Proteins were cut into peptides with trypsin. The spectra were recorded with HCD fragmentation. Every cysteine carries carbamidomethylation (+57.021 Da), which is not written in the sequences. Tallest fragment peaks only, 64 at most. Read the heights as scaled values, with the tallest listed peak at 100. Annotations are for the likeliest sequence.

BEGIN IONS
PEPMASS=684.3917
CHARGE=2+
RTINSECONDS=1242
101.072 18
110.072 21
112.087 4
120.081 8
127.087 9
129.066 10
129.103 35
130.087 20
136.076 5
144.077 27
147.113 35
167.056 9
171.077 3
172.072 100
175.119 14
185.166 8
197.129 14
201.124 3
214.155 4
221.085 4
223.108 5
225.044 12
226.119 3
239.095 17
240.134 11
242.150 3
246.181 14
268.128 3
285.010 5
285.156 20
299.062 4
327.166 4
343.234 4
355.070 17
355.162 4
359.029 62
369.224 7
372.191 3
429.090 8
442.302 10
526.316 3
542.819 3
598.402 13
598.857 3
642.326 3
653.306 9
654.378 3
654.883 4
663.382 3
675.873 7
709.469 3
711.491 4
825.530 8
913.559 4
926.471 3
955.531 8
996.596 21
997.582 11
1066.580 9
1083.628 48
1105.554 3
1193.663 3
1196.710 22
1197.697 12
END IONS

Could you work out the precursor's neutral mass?
Using (m/z − 1.00728) × 2, the mass is 1366.769 Da.

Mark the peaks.
101.072 [imm Q], 112.087 [imm R-NH3], 129.103 [y1-H2O], 130.087 [y1-NH3], 144.077 [a1], 147.113 [y1], 172.072 [b1], 197.129 [internal-PV], 201.124 [internal-LS], 246.181 [y2], 268.128 [b2-NH3], 285.156 [b2], 355.162 [b3-NH3], 372.191 [b3], 442.302 [y4], 598.402 [y5], 598.857 [y11++], 675.873 [parent-NH3++], 711.491 [y6], 825.530 [y7], 926.471 [b8], 996.596 [y9], 1083.628 [y10], 1196.710 [y11]

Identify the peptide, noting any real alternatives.
(carb)-QLSGNNIRPVVK 99%

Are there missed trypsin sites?
None present.

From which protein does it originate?
Myoferlin (MYOF, Q9NZM1), residues 210 to 221.

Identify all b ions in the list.
b1, b2, b3 and b8.

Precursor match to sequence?
Calculated m/z: 684.3913; error: +0.5 ppm.